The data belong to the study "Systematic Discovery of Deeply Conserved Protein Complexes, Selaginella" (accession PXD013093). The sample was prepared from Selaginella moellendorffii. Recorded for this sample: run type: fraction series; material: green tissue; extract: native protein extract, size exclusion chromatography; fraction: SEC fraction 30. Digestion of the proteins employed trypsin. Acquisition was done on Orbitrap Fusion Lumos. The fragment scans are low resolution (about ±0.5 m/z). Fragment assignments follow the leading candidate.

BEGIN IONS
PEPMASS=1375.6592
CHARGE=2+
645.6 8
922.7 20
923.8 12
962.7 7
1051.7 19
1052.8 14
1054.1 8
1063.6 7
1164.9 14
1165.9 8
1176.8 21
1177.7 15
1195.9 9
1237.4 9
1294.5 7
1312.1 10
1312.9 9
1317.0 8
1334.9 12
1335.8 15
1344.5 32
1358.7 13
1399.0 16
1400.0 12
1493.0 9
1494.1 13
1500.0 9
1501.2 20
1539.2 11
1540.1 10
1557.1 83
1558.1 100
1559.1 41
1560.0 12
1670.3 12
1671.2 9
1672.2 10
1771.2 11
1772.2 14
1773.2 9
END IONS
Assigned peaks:
645.6 → y6
922.7 → y9
923.8 → y9+i
962.7 → b9-H2O
1051.7 → y10
1052.8 → y10+i
1063.6 → b10-H2O
1164.9 → y11
1165.9 → y11+i
1176.8 → b11-H2O
1177.7 → b11-H2O+i
1312.1 → y12
1334.9 → b13-H2O
1399.0 → y13
1400.0 → y13+i
1500.0 → y14
1557.1 → y15
1558.1 → y15+i
1670.3 → y16
1671.2 → y16+i
1771.2 → y17
1772.2 → y17+i
Proposed peptide: LTSLDESSM[+15.9949]TIGTSM[+15.9949]IEGGYLGSQLK
Est. probability: 90%
Monoisotopic mass: 2749.3038 Da | Precursor error: +0.0 ppm | Share of listed intensity explained: 64% | Cleavages seen: 10 of 25 | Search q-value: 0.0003 | Order taken from the database: L1-M9, G18-Y20, L21-K26